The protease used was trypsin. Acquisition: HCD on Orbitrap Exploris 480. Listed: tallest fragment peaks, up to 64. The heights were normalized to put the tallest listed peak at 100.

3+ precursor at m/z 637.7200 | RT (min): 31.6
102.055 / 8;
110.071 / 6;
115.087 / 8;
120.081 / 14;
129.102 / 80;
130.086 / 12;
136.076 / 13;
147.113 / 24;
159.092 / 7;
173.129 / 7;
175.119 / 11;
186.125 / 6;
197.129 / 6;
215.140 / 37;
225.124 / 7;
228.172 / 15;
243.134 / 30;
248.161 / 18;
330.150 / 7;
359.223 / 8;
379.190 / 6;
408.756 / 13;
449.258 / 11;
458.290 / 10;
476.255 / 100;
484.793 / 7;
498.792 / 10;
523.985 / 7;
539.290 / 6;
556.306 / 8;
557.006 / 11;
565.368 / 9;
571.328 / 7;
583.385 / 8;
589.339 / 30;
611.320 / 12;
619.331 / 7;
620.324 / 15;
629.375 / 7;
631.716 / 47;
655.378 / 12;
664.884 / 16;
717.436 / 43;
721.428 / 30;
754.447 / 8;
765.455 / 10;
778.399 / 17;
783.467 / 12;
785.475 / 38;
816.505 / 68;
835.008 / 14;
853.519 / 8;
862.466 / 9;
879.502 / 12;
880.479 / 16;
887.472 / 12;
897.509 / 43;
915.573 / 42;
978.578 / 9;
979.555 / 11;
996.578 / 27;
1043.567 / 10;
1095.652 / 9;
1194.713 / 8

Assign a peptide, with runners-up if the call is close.
ELVKLAENVVVKIPMTK (confidence 0.99)

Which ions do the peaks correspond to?
476.255 y4; 129.102 y1-H2O; 816.505 y7; 631.716 p-H2O^3; 897.509 b8; 717.436 y6; 915.573 y8; 785.475 y14^2; 215.140 a2; 243.134 b2; 589.339 y5; 721.428 y13^2; 996.578 b9; 147.113 y1; 248.161 y2; 664.884 y12^2; 880.479 b8-NH3; 228.172 VK internal; 835.008 y15^2; 408.756 y7^2; 879.502 b8-H2O; 130.086 y1-NH3; 783.467 b7; 557.006 y15^3; 449.258 b8^2; 979.555 b9-NH3; 765.455 b7-H2O; 458.290 y8^2; 498.792 b9^2; 565.368 b5-H2O; 1095.652 b10; 102.055 a1; 359.223 y6^2; 1194.713 b11; 583.385 b5; 523.985 y14^3; 225.124 b2-H2O; 330.150 PMT internal; 571.328 y5-H2O